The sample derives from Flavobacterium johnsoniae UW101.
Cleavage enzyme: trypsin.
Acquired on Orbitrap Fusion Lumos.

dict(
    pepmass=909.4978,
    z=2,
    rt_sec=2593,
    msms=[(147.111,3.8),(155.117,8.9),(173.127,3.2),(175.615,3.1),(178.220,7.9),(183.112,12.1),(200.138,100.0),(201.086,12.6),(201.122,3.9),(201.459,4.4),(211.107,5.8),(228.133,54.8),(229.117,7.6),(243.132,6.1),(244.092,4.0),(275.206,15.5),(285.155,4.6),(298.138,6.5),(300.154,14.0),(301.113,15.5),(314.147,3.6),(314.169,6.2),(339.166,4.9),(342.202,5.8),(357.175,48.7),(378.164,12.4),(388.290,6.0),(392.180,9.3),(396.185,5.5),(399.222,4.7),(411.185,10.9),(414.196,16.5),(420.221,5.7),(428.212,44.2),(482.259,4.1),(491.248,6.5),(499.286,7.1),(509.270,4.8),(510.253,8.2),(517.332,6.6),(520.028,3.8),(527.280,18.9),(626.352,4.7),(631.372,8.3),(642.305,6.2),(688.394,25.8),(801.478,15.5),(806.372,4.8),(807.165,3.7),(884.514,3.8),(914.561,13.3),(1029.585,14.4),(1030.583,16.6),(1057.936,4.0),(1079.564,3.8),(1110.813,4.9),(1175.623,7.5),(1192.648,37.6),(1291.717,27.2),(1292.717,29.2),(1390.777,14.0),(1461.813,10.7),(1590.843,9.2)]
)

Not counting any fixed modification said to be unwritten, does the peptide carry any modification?
Modifications to report: none.

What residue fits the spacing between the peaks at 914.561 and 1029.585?
Here the gap is 115.024, a match for aspartate (D) with its residue mass of 115.027.

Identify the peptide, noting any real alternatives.
NIEAVVYDLLGNEIKK
Chance of being right: 0.99

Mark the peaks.
147.111 y1+ | 200.138 a2+ | 201.086 int. EA | 201.122 int. DL-CO | 211.107 b2-NH3+ | 228.133 b2+ | 229.117 int. DL | 243.132 int. IE | 244.092 int. NE | 275.206 y2+ | 285.155 int. LGN | 300.154 int. EAV | 301.113 int. GNE | 314.169 int. IEA | 339.166 b3-H2O+ | 342.202 int. DLL | 357.175 b3+ | 378.164 int. VYD | 388.290 y3+ | 392.180 int. YDL | 399.222 int. EAVV | 411.185 b4-NH3+ | 414.196 int. LGNE | 428.212 b4+ | 491.248 int. VYDL | 499.286 a5+ | 509.270 b5-H2O+ | 510.253 b5-NH3+ | 517.332 y4+ | 527.280 b5+ | 626.352 b6+ | 631.372 y5+ | 688.394 y6+ | 801.478 y7+ | 914.561 y8+ | 1029.585 y9+ | 1030.583 y9+ isotope | 1175.623 y10-NH3+ | 1192.648 y10+ | 1291.717 y11+ | 1292.717 y11+ isotope | 1390.777 y12+ | 1461.813 y13+

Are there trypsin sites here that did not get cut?
Yes, 1; the enzyme did not cut after K15.

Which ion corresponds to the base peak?
The peak at m/z 200.138 belongs to a2+, i.e. the first 2 residues (NI), charge 1+, minus CO.

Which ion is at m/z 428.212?
mz=428.212; ion=b4+; description=the first 4 residues (NIEA), charge 1+

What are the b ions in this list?
b2, b3, b4, b5 and b6.